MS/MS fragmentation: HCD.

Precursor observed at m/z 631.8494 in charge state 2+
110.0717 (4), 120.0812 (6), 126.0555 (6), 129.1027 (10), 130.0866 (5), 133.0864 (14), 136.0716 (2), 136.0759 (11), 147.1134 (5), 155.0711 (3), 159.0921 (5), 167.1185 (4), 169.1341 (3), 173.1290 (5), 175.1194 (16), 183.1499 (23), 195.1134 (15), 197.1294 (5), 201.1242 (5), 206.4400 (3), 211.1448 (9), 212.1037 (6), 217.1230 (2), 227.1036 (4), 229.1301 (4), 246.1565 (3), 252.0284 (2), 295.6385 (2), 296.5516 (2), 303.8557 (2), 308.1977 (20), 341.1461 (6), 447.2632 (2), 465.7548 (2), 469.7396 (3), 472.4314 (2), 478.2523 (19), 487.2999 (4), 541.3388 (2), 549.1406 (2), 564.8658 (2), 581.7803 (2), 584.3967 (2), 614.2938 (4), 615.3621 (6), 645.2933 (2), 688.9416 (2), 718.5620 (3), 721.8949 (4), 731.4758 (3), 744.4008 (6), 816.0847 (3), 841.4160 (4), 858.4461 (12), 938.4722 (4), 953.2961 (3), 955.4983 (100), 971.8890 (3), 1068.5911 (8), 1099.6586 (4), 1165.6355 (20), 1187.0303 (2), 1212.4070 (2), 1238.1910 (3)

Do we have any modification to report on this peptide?
No modification to report.

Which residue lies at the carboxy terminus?
R, that is, arginine.

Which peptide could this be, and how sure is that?
PPIPNEQQLAR
Confidence: 0.99

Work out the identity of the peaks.
955.4983 is y8+ | 183.1499 is internal-PI-CO | 308.1977 is b3+ | 1165.6355 is y10+ | 478.2523 is y8++ | 175.1194 is y1+ | 195.1134 is b2+ | 858.4461 is y7+ | 211.1448 is internal-PI | 1068.5911 is y9+ | 212.1037 is internal-PN | 744.4008 is y6+ | 615.3621 is y5+ | 341.1461 is internal-PNE | 229.1301 is y2-NH3+ | 841.4160 is y7-NH3+ | 167.1185 is a2+ | 938.4722 is y8-NH3+ | 487.2999 is y4+ | 246.1565 is y2+ | 469.7396 is y8-NH3++

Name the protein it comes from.
COP9 signalosome complex subunit 8 (COPS8, Q99627), residues 189 to 199.

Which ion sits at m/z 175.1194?
m/z 175.1194: y1+, the last residue (R), charge 1+.

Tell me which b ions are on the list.
b2 and b3.